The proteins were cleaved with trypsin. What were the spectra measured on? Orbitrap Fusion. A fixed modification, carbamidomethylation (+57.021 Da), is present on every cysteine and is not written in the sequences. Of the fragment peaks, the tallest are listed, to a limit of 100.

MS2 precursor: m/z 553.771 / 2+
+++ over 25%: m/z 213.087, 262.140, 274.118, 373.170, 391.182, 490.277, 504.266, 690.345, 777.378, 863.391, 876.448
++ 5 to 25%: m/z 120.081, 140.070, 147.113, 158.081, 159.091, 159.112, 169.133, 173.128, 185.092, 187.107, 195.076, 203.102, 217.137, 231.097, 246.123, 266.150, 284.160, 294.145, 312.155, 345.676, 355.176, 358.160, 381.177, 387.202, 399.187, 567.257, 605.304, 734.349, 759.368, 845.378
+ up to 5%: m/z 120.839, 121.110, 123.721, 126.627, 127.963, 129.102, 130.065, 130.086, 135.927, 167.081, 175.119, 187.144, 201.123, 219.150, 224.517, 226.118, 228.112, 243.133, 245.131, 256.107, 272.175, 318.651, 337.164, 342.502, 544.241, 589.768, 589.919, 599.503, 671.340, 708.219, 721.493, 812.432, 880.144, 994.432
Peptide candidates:
1. ETVSWIEDK [high]
Mods: none
Matched intensity: 61%
Backbone bonds with an ion: 7 of 8
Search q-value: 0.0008
Ion assignments:
777.378  y6
504.266  y4
690.345  y5
262.140  y2
373.170  y3-H2O
391.182  y3
213.087  b2-H2O
274.118  internal-SW
876.448  y7
159.091  imm(W)
147.113  y1
203.102  a2
399.187  b4-H2O
312.155  b3-H2O
246.123  internal-SW-CO
231.097  b2
759.368  y6-H2O
173.128  internal-TV-CO
387.202  internal-SWI
159.112  internal-VS-CO
187.107  internal-VS
358.160  internal-IED
345.676  y5++
256.107  internal-SW-H2O
129.102  y1-H2O
201.123  internal-TV
337.164  y5-NH3++
243.133  internal-IE
544.241  internal-WIED
130.086  y1-NH3